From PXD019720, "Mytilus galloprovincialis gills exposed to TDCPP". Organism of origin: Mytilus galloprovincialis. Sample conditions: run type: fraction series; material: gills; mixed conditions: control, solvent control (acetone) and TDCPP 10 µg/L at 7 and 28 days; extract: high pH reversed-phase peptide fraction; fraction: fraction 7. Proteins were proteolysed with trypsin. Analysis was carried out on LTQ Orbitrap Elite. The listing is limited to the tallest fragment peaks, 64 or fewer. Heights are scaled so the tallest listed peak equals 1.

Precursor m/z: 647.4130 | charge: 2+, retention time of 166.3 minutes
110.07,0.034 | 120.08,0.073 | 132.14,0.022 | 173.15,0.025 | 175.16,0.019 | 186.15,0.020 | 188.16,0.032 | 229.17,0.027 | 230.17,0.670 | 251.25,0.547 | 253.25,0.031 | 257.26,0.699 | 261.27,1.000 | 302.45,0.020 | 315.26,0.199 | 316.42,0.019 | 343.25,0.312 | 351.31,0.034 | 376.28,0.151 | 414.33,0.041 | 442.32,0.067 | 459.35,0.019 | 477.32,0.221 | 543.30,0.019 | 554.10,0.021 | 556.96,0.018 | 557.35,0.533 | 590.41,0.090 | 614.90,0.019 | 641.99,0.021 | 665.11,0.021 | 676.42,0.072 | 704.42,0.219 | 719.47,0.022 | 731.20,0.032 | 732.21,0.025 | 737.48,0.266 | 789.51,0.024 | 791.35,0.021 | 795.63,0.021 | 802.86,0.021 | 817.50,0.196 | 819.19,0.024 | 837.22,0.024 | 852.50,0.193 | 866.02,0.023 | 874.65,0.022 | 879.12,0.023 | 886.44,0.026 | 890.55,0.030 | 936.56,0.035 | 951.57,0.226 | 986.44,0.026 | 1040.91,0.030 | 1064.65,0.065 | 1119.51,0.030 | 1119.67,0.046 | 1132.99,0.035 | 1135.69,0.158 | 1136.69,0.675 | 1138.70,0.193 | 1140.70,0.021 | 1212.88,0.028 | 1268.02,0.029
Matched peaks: 376.28: y1 +K[+229.1629]; 477.32: y2 +T; 590.41: y3 +L; 737.48: y4 +F; 852.50: y5 +D; 951.57: y6 +V; 343.25: b1 +[+229.1629]-L; 442.32: b2 +V; 557.35: b3 +D; 704.42: b4 +F; 817.50: b5 +L; 719.47: y4-H2O; 315.26: a1; 414.33: a2; 676.42: a4; 789.51: a5; 120.08: imm F; 230.17: cleaved tag
Suggested sequence: [+229.1629]-LVDFLTK[+229.1629] (0.99)
PTMs: a TMT 6/10/11-plex tag on the N-terminus and a TMT 6/10/11-plex tag on K7; Formula: C56[13C]8H106N10[15N]2O15; Theoretical neutral mass: 1292.8110 Da; Error: +0.4 ppm; Intensity explained: 45%; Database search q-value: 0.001; Protein: Calcium binding protein 39 (MGAL_10B079328, A0A8B6E768); Observed mass: 1292.811 Da